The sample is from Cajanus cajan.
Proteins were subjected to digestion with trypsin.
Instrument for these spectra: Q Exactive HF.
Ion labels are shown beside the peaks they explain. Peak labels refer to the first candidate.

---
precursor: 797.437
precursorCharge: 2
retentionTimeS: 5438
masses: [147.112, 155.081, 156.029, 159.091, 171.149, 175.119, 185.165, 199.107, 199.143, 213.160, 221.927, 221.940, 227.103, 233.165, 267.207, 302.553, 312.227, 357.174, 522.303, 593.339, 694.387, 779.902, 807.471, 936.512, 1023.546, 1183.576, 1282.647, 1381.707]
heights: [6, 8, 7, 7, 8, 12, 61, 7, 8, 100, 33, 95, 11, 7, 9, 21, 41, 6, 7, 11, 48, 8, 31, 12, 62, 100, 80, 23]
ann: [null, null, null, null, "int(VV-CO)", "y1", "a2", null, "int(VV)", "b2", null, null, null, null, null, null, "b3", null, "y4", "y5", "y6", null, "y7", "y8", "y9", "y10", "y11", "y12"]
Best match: VLVVC(cam)SEITAVTFR 0.99
Modifications: carbamidomethylation on C5
Formula: C71H120N18O21S
Calculated mass: 1592.8596 Da
Share of listed intensity explained: 73%
Neutral mass: 1592.859 Da